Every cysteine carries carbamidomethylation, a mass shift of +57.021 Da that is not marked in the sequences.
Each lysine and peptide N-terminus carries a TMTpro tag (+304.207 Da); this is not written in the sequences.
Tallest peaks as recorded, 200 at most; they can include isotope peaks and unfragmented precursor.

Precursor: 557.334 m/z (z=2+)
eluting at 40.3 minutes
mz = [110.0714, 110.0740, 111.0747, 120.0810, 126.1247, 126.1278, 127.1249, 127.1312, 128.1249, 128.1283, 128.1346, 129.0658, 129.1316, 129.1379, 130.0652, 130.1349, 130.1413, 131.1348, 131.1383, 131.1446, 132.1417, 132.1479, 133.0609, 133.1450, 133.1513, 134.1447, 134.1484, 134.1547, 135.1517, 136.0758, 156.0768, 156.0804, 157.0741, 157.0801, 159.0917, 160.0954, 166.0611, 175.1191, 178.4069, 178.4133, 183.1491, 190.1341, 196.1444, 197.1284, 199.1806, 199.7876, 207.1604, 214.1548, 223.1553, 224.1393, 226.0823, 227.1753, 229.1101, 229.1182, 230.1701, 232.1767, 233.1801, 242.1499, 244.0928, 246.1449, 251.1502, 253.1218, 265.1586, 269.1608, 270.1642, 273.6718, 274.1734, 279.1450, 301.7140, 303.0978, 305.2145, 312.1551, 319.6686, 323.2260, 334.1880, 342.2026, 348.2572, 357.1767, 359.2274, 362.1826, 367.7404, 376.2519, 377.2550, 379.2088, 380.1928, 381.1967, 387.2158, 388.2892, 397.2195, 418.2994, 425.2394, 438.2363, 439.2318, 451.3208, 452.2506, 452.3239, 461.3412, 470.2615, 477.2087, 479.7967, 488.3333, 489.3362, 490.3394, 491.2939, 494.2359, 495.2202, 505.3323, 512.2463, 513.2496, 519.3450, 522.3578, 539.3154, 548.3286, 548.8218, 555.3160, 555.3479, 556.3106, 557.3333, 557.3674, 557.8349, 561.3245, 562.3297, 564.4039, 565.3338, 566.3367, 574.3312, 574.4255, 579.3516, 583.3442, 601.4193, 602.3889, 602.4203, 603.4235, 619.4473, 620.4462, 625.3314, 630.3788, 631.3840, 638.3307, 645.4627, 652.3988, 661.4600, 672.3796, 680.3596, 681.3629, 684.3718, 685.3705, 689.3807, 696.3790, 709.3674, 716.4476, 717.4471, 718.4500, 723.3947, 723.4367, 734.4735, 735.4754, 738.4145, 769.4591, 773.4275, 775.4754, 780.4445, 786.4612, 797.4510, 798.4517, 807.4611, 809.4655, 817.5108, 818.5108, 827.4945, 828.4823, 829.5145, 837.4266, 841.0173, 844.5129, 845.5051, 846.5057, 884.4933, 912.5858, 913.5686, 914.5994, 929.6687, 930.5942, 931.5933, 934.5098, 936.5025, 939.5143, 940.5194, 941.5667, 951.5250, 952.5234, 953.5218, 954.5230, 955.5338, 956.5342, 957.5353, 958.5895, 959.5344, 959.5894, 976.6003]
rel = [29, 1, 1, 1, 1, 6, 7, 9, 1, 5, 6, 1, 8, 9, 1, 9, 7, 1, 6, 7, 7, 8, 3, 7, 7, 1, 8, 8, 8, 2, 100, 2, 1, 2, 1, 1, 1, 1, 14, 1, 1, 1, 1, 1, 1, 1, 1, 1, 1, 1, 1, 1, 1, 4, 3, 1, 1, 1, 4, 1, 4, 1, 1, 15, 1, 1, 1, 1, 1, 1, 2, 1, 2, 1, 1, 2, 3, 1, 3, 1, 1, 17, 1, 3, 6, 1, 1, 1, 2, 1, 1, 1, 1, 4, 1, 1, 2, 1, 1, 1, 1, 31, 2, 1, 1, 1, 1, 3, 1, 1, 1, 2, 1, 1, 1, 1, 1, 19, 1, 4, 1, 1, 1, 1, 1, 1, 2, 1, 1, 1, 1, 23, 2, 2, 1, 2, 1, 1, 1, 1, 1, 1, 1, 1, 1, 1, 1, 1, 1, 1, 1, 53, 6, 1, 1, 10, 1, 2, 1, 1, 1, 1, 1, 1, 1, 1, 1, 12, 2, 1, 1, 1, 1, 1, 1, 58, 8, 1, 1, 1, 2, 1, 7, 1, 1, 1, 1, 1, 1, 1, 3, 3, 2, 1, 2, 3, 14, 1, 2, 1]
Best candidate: ALLDQLH
Confidence: 0.99
Other candidates: none
Modifications: only the fixed ones
Share of listed intensity explained: 83%
Bonds covered: 6 of 6
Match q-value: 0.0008
Species: Homo sapiens
Observed mass: 1112.653 Da
Termini: one end was not made by the enzyme
Identified fragments:
110.0714 H immonium
111.0747 H immonium isotope
126.1247 reporter ion
126.1278 reporter ion
127.1249 reporter ion
127.1312 reporter ion
128.1249 reporter ion
128.1283 reporter ion
128.1346 reporter ion
129.1316 reporter ion
129.1379 reporter ion
130.1349 reporter ion
130.1413 reporter ion
131.1348 reporter ion
131.1383 reporter ion
131.1446 reporter ion
132.1417 reporter ion
132.1479 reporter ion
133.1450 reporter ion
133.1513 reporter ion
134.1447 reporter ion
134.1484 reporter ion
134.1547 reporter ion
135.1517 reporter ion
156.0768 y1
157.0801 y1 isotope
199.1806 int LL-CO
214.1548 int QL-CO
227.1753 int LL
229.1182 int LD
242.1499 int QL
244.0928 int DQ
251.1502 y2-H2O
269.1608 y2
270.1642 y2 isotope
305.2145 cleaved tag
342.2026 int LLD
348.2572 a1
357.1767 int LDQ
376.2519 b1
377.2550 b1 isotope
379.2088 y3-H2O
380.1928 y3-NH3
381.1967 y3-NH3 isotope
397.2195 y3
461.3412 a2
470.2615 int LLDQ
489.3362 b2
490.3394 b2 isotope
494.2359 y4-H2O
495.2202 y4-NH3
512.2463 y4
513.2496 y4 isotope
548.3286 prec-H2O 2+
548.8218 prec-NH3 2+
557.3333 prec 2+
557.8349 prec 2+ isotope
574.4255 a3
602.4203 b3
603.4235 b3 isotope
625.3314 y5
717.4471 b4
718.4500 b4 isotope
738.4145 y6
817.5108 a5
818.5108 a5 isotope
827.4945 b5-H2O
828.4823 b5-NH3
845.5051 b5
846.5057 b5 isotope
930.5942 a6
931.5933 a6 isotope
941.5667 b6-NH3
958.5895 b6
959.5894 b6 isotope

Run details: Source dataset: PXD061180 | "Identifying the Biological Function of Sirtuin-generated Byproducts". The biological source of the sample is Homo sapiens. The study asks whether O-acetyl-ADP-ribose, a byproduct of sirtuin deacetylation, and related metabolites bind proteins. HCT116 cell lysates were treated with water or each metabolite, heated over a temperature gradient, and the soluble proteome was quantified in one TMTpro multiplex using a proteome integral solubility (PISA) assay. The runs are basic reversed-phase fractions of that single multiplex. Sample details: strain: HCT116; material: cell lysate; extract: soluble fraction after 48-58 °C heat gradient; multiplexed treatments: water control, O-acetyl-ADP-ribose, ADP-ribose, nicotinamide, NAD, AMP (1 mM each). Protease: trypsin. Mass spectrometer Orbitrap Fusion Lumos, fragmentation HCD.